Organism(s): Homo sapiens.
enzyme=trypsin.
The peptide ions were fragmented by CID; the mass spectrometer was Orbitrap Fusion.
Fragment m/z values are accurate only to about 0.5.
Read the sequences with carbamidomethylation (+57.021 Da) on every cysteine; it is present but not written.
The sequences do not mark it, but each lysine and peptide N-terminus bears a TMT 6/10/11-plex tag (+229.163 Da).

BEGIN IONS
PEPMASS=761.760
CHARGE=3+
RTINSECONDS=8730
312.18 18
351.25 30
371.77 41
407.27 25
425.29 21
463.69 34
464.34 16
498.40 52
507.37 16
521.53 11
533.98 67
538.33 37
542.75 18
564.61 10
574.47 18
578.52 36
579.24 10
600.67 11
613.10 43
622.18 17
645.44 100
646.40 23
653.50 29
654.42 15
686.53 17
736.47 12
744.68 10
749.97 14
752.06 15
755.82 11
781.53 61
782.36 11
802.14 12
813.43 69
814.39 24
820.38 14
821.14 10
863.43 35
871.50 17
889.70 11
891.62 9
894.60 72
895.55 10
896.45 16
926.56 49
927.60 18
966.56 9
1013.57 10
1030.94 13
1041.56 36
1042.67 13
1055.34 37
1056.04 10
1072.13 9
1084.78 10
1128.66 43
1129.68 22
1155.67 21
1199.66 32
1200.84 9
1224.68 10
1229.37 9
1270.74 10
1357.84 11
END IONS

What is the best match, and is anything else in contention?
  SSLGAPAISAASFLQDLIHR (99%)

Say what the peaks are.
312.18 is y2 +HR | 425.29 is y3 +I | 538.33 is y4 +L | 653.50 is y5 +D | 781.53 is y6 +Q | 894.60 is y7 +L | 1041.56 is y8 +F | 521.53 is y8 2+ | 1128.66 is y9 +S | 1199.66 is y10 +A | 600.67 is y10 2+ | 1270.74 is y11 +A | 1357.84 is y12 +S | 574.47 is b4 | 645.44 is b5 +A | 371.77 is b6 2+ +P | 813.43 is b7 +A | 926.56 is b8 +I | 1013.57 is b9 +S | 1084.78 is b10 +A | 542.75 is b10 2+ | 1155.67 is b11 +A | 578.52 is b11 2+ | 622.18 is b12 2+ +S | 752.06 is b14 2+ +FL | 1055.34 is b19 2+ | 533.98 is b10-H2O 2+ | 1224.68 is b12-H2O | 613.10 is b12-H2O 2+ | 686.53 is b13-H2O 2+ | 407.27 is y3-H2O or b7 2+ | 755.82 is prec-H2O 3+ | 646.40 is b5 13C | 654.42 is y5 13C | 782.36 is y6 13C | 814.39 is b7 13C | 895.55 is y7 13C | 927.60 is b8 13C | 1042.67 is y8 13C | 1129.68 is y9 13C | 1200.84 is y10 13C

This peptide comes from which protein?
Metal cation symporter ZIP14 (SLC39A14, Q15043), residues 31 to 50.

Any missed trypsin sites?
Missed sites: 0.